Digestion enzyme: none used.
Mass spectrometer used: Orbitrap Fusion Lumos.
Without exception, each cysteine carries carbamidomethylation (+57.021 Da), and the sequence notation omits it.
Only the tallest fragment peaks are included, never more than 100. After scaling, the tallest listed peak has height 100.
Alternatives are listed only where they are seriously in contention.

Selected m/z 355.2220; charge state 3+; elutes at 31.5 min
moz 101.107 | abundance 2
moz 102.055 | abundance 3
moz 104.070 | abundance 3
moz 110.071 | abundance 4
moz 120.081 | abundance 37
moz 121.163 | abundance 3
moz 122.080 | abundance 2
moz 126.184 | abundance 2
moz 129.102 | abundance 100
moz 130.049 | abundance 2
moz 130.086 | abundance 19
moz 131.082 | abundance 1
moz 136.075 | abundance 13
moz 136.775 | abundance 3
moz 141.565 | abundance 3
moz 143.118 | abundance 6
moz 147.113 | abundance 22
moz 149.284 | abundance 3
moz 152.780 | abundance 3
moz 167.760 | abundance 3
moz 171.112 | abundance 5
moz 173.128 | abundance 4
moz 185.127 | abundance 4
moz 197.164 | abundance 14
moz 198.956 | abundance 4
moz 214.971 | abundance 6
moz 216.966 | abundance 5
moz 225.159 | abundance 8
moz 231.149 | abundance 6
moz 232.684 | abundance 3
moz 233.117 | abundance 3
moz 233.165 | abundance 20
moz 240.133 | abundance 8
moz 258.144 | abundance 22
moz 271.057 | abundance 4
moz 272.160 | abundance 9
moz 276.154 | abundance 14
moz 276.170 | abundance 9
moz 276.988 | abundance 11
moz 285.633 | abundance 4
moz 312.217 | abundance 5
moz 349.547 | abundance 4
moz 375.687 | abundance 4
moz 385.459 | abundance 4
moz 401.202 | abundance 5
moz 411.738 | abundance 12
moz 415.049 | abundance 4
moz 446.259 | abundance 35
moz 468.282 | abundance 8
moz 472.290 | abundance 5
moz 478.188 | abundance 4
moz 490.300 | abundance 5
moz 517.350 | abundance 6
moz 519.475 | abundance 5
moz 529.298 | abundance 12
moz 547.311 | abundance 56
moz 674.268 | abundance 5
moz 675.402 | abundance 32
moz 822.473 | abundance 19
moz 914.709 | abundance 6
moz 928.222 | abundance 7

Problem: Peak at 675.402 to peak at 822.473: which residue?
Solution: The separation is 147.071, consistent with phenylalanine (F) at residue mass 147.068.

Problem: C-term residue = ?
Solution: Lysine (K).

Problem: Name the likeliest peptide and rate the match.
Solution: {"KLFKLASEK": 0.99}

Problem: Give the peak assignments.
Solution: 101.11: a1; 102.06: E immonium; 120.08: F immonium; 129.10: y1-H2O; 130.09: y1-NH3; 147.11: y1; 185.13: LA internal; 225.16: b2-NH3; 258.14: y2-H2O; 272.16: LAS internal; 276.15: y2; 276.17: FK internal; 349.55: parent-NH3+++; 401.20: LASE internal; 411.74: y7++; 468.28: y8++; 517.35: b4; 529.30: y5-H2O; 547.31: y5; 675.40: y6; 822.47: y7

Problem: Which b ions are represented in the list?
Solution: b4.

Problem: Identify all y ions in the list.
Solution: y1, y2, y5, y6, y7 and y8.

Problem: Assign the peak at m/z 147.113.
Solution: The peak at m/z 147.113 comes from y1, that is, the last residue (K), charge 1+.